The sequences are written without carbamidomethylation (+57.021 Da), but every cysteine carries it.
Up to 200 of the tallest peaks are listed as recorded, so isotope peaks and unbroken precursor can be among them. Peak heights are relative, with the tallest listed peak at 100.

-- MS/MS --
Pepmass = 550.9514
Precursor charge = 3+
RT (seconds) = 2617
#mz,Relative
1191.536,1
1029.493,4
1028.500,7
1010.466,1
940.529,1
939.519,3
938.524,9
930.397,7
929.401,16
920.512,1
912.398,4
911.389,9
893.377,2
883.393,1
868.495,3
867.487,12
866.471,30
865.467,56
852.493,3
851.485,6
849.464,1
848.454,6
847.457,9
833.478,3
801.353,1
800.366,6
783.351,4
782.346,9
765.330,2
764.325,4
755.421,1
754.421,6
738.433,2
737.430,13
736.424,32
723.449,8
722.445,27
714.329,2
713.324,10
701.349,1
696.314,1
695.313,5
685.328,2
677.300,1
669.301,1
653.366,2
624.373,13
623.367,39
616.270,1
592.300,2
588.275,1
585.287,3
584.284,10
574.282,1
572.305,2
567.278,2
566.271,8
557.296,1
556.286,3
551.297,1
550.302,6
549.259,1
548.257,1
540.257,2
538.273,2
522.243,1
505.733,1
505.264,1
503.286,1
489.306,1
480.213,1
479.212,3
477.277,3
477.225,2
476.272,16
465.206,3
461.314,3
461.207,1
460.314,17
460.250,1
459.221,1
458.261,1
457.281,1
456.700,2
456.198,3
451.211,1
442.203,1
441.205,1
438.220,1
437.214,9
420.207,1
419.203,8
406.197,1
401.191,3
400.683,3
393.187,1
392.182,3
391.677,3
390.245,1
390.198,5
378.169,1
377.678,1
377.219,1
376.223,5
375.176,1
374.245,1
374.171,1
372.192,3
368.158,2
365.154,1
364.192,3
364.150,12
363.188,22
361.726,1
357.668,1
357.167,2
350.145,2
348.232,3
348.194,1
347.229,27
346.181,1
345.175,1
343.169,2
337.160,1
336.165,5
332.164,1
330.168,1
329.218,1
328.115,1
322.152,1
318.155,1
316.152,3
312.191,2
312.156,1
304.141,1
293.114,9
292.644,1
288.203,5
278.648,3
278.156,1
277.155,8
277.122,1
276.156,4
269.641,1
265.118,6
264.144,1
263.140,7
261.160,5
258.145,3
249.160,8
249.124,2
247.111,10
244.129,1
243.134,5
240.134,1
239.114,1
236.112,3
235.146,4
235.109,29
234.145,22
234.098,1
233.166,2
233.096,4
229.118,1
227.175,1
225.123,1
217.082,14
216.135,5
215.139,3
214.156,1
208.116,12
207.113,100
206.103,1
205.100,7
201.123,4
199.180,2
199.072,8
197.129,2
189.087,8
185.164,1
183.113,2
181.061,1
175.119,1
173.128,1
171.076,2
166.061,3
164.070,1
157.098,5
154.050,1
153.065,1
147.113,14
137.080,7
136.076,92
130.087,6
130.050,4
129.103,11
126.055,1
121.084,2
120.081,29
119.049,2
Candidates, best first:
  PHTTFESEVYILSK, probability 99%
Chemical formula: C76H115N17O24 | Mass error: +1.4 ppm | Intensity explained: 49% | Cleavages seen: 11 of 13 | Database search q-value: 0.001
Fragment ions:
immonium Y 136.076
immonium F 120.081
y3 347.229
y6 722.445
y2 234.145
y4 460.314
b8 929.401
y1 147.113
internal ES 217.082
internal FES 364.150
y1-H2O 129.103
b5 584.284
b6 713.324
b4 437.214
b7-H2O 782.346
b8-H2O 911.389
y8 938.524
b5-H2O 566.271
y6 isotope 723.449
internal ES-H2O 199.072
internal YI 277.155
internal ES-CO 189.087
internal YI-CO 249.160
b4-H2O 419.203
b8 isotope 930.397
immonium Y isotope 137.080
internal VY 263.140
y1-NH3 130.087
b7 800.366
y7 851.485
internal VYI 376.223
b6-H2O 695.313
b3 336.165
y2-H2O 216.135
internal LS 201.123
b8-H2O isotope 912.398
internal VY-CO 235.146
b7-H2O isotope 783.351
internal SEV 316.152
y8 isotope 939.519
internal TTFE 479.212
internal EVY 392.182
y3 isotope 348.232
a5 556.286
b8++ 465.206
y7 isotope 852.493
b7++ isotope 401.191
y4 isotope 461.314
b7-H2O++ 391.677
b7++ 400.683
b5 isotope 585.287
y7-H2O 833.478
internal YILS 477.277
b8-H2O++ 456.198
b6 isotope 714.329
internal LS-H2O 183.113
b6++ 357.167
b8-H2O++ isotope 456.700
b5-H2O isotope 567.278
y5++ 312.191
immonium F isotope 121.084
a6 685.328
internal IL-CO 199.180
internal TF 249.124
internal FE 277.122
internal HT 239.114
b6-H2O isotope 696.314
internal FES isotope 365.154
internal EVYI 505.264
y3-H2O 329.218
internal IL 227.175
internal EVY isotope 393.187
b10 1191.536
b9-H2O 1010.466
b4 isotope 438.220
b4-H2O isotope 420.207
b3-H2O 318.155
internal EVY-H2O 374.171
internal YIL 390.245
internal EV 229.118
y8 2nd isotope 940.529
y6++ 361.726
internal TTFE isotope 480.213
y8-H2O 920.512
b5++ 292.644
internal VY isotope 264.144
internal VYIL 489.306
a5 isotope 557.296
b9-H2O++ 505.733
internal TFE 378.169
internal YI isotope 278.156
b6++ isotope 357.668
internal LS-CO 173.128

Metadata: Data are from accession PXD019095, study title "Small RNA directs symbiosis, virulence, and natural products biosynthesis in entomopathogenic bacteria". Sample organism: Photorhabdus laumondii. The study examines how the Hfq-dependent small RNA ArcZ controls specialized metabolite production in entomopathogenic bacteria by base-pairing with the mRNA of the repressor HexA. Label-free proteomics of bacterial cell pellets was used alongside transcriptomics to describe the regulon. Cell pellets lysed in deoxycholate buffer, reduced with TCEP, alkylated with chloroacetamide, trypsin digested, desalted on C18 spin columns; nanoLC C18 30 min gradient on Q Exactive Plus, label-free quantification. Cleavage enzyme: trypsin.